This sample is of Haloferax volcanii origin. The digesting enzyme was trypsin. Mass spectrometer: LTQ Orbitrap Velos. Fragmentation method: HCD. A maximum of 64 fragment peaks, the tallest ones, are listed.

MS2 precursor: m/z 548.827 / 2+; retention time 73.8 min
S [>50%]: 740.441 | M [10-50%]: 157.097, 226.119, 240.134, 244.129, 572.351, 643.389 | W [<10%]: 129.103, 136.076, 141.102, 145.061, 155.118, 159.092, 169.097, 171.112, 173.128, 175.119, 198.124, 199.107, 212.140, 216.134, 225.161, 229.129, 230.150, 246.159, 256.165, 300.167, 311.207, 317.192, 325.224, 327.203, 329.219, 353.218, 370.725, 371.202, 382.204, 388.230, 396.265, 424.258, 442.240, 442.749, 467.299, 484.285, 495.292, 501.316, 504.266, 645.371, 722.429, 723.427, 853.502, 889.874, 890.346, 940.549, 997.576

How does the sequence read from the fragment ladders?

Charge 2+ and m/z 548.827 put the neutral mass of the precursor at 1095.639 Da.

y series, C-terminal residue first, counted from water plus a proton (19.018):
y1 175.119: +156.101 = R
y2 246.159: +71.040 = A
y3 317.192: +71.033 = A
y4 388.230: +71.038 = A
y5 501.316: +113.086 = L/I
y6 572.351: +71.035 = A
y7 643.389: +71.038 = A
y8 740.441: +97.052 = P
y10 940.549: +200.108 = a mass that would fit L/I + S, or T + V
y11 997.576: +57.027 = G
Step from the final y ion to the whole peptide (MH+): 99.07 = V

We read the b series from the N-terminus, starting from a proton (1.007):
b 157.097: +156.090 = a mass that would fit R, or G + V
b 244.129: +87.032 = S

Across the two ladders, b 244.129 to the complement of y 740.441: 113.08 = L/I

The match is the peptide VGSLPAALAAAR. Its calculated mass is 1095.640 Da. The ladders do not distinguish L from I.

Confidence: 99%
Marked peaks:
| m/z | ion |
|---|---|
| 129.103 | a_2 |
| 141.102 | PA-28 internal |
| 145.061 | GS internal |
| 157.097 | b_2 |
| 169.097 | PA internal |
| 175.119 | y_1 |
| 216.134 | a_3 |
| 226.119 | b_3-18 |
| 229.129 | y_2-17 |
| 240.134 | PAA internal |
| 244.129 | b_3 |
| 246.159 | y_2 |
| 256.165 | AAL internal |
| 300.167 | y_3-17 |
| 317.192 | y_3 |
| 327.203 | AALA internal |
| 353.218 | LPAA internal |
| 370.725 | y_8(2+) |
| 371.202 | y_4-17 |
| 388.230 | y_4 |
| 424.258 | PAALA internal |
| 484.285 | y_5-17 |
| 495.292 | PAALAA internal |
| 501.316 | y_5 |
| 572.351 | y_6 |
| 643.389 | y_7 |
| 740.441 | y_8 |
| 940.549 | y_10 |
| 997.576 | y_11 |